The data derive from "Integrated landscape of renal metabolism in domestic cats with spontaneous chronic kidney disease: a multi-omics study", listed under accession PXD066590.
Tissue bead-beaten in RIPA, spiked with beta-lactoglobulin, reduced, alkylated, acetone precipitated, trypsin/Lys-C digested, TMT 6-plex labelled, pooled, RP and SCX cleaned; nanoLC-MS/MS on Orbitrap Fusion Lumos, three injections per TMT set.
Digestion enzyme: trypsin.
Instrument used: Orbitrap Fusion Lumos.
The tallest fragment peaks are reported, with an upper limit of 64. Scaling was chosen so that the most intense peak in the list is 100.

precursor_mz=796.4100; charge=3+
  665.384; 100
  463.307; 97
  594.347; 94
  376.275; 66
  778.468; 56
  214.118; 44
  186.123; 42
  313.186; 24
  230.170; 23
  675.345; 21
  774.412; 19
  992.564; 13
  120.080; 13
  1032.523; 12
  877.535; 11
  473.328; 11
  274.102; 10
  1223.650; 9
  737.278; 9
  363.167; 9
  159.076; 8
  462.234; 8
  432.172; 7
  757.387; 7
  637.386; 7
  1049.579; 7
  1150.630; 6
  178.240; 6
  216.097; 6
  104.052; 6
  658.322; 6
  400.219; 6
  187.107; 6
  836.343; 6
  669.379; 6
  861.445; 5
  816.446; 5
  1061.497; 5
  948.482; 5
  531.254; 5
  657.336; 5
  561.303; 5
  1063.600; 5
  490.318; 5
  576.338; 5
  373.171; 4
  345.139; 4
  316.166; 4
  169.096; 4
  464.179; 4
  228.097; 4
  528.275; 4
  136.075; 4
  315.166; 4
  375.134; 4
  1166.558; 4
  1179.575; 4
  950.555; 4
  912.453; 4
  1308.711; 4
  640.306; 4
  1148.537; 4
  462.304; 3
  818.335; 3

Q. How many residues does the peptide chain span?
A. 21 amino acid residues.

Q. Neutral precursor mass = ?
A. 2386.208 Da, found by subtracting 1.00728 from the m/z and multiplying the difference by 3.

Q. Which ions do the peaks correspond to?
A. y1 = 376.275, y2 = 463.307, y3 = 594.347, y4 = 665.384, y5 = 778.468, y6 = 877.535, y7 = 992.564, y8 = 1063.600, y9 = 1150.630, y11 = 1308.711, b2 = 214.118, b3 = 313.186, b4 = 400.219, b5 = 528.275, b6 = 675.345, b7 = 774.412, b8 = 861.445, b9 = 948.482, b11 = 1166.558, y3-H2O = 576.338, b6-H2O = 657.336, b6-NH3 = 658.322, b7-NH3 = 757.387, b10-H2O = 1061.497, b11-H2O = 1148.537, a2 = 186.123, internal SA = 159.076, internal VS-H2O = 169.096, internal VS = 187.107, internal SQ = 216.097, internal SAD = 274.102, internal VSQ = 315.166, internal LAM = 316.166, internal ASAD = 345.139, internal SQF = 363.167, internal SADV = 373.171, internal VSQF = 462.234, imm M = 104.052, imm F = 120.080, whole tag = 230.170

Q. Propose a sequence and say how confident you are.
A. NVVSQFVSSMSASADVLAMSK[+229.1629]
How sure: 99%

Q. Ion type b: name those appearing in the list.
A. b2, b3, b4, b5, b6, b7, b8, b9 and b11.